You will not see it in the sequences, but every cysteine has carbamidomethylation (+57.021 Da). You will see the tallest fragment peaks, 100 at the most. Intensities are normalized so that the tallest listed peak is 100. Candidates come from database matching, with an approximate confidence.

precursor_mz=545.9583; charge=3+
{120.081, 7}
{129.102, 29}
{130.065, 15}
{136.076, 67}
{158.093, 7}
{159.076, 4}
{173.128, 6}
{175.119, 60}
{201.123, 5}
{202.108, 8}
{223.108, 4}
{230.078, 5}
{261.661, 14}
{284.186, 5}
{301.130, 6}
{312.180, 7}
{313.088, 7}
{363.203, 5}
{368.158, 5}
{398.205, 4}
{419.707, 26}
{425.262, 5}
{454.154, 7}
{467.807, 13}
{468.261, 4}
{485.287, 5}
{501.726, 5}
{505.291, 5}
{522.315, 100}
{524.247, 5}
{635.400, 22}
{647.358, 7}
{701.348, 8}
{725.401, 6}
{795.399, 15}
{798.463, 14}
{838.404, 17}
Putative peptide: (carb)-GEIKTEHYLPIHR
Chance of being right: 0.85
Close rivals: none
PTMs: carbamylation on the N-terminus; Molecular formula: C73H114N22O21; Error: +0.1 ppm; Explained intensity: 71%; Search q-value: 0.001; Measured neutral mass: 1634.853 Da; Order not fixed by the main ion series: G1-E2, K4-E6
Assigned peaks:
522.315	y4
136.076	immonium Y
175.119	y1
419.707	b7 2+
635.400	y5
838.404	b7
261.661	y4 2+
798.463	y6
701.348	b6
647.358	y10 2+
312.180	y2
158.093	y1-NH3
301.130	int(HY)
505.291	y4-NH3
230.078	b2
425.262	y3
368.158	int(TEH)
468.261	y7 2+

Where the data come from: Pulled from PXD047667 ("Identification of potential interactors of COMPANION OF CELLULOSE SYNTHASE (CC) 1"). Organism(s): Arabidopsis thaliana. Proteins were cut into peptides with trypsin. The fragmentation method was HCD, and the measurements were made on Q Exactive HF.